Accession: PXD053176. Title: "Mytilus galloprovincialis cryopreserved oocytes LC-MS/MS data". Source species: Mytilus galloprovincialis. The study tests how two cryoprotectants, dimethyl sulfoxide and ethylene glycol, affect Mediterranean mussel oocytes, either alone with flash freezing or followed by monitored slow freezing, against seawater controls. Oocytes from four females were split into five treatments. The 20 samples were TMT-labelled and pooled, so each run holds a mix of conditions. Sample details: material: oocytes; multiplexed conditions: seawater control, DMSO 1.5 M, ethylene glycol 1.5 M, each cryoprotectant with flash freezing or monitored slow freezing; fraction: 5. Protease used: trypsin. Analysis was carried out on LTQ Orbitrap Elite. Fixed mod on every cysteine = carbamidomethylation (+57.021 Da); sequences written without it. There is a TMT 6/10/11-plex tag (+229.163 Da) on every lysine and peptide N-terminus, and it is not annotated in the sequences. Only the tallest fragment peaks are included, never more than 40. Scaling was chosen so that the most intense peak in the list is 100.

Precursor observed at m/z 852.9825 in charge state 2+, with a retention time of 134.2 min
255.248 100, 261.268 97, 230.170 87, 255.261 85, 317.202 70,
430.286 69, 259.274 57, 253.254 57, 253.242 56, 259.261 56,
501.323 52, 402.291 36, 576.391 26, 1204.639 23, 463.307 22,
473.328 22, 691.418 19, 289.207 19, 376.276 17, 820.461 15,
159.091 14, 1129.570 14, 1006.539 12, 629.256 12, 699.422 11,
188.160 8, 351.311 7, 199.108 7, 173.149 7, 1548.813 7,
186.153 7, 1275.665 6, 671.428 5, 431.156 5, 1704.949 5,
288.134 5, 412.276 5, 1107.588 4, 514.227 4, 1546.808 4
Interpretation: SLAPTWEDLSK 0.99
Modified residues: only the fixed ones
Elemental formula: C72[13C]8H127N15[15N]2O23
Monoisotopic mass: 1703.9500 Da
Error: +0.3 ppm
Bond coverage: 10 of 10
Source protein: Thioredoxin domain-containing protein 5 (MGAL_10B041593, A0A8B6BT38)
Protein's organism: Mytilus galloprovincialis
Order not shown by the fragments: none
Matched peaks: [(376.276, "y1"), (463.307, "y2"), (576.391, "y3"), (691.418, "y4"), (820.461, "y5"), (1006.539, "y6"), (1107.588, "y7"), (1204.639, "y8"), (317.202, "b1"), (430.286, "b2"), (501.323, "b3"), (699.422, "b5"), (1129.570, "b8"), (412.276, "b2-H2O"), (289.207, "a1"), (402.291, "a2"), (473.328, "a3"), (671.428, "a5"), (1704.949, "parent"), (199.108, "internal PT"), (288.134, "internal TW"), (431.156, "internal WED"), (514.227, "internal PTWE"), (629.256, "internal PTWED"), (159.091, "imm W"), (230.170, "cleaved tag")]